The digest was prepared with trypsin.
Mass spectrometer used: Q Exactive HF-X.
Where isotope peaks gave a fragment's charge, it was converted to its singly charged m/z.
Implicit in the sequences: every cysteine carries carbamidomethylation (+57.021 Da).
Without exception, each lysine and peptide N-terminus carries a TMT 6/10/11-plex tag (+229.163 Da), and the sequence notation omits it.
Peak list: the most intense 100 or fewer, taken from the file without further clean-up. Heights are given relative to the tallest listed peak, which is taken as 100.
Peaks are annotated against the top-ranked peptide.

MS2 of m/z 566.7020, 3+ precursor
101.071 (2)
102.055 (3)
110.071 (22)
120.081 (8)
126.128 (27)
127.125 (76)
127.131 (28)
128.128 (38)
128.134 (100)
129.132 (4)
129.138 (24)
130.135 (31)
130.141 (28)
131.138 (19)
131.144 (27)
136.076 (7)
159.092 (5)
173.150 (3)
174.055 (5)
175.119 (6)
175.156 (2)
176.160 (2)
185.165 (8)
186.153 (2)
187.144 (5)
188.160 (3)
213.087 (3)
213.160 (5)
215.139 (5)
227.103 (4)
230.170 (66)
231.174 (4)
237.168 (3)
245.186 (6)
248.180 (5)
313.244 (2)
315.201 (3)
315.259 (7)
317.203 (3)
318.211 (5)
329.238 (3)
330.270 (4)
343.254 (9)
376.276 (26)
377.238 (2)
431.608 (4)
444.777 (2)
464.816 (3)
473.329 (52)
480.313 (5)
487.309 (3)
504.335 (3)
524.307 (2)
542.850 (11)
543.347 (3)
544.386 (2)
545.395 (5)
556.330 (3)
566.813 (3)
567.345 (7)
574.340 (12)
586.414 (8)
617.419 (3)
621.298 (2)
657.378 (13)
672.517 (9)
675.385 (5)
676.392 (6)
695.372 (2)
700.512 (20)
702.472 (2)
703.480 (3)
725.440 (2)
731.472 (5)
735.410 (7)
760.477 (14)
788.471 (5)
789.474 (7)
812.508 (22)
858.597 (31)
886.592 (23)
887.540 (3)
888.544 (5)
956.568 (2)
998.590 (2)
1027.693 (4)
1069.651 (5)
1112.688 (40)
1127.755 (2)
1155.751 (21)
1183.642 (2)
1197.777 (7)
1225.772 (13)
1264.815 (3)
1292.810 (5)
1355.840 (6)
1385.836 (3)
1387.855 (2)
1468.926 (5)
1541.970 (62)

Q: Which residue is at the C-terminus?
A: K, lysine.

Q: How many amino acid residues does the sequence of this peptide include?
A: A total of 8 residues.

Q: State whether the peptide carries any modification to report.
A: No, there is none to report.

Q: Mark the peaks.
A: 376.276 y(1), 473.329 y(2), 237.168 y(2)++, 586.414 y(3), 812.508 y(5), 998.590 y(6), 1355.840 y(7), 343.254 b(1), 700.512 b(2), 886.592 b(3), 1112.688 b(5), 1225.772 b(6), 315.259 a(1), 672.517 a(2), 858.597 a(3), 1197.777 a(6), 102.055 Imm-E, 159.092 Imm-W, 230.170 whole tag, 126.128 tag reporter, 127.125 tag reporter, 127.131 tag reporter, 128.128 tag reporter, 128.134 tag reporter, 129.132 tag reporter, 129.138 tag reporter, 130.135 tag reporter, 130.141 tag reporter, 131.138 tag reporter, 131.144 tag reporter, 231.174 whole tag isotope

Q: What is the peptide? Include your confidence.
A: LKWPELPK 0.99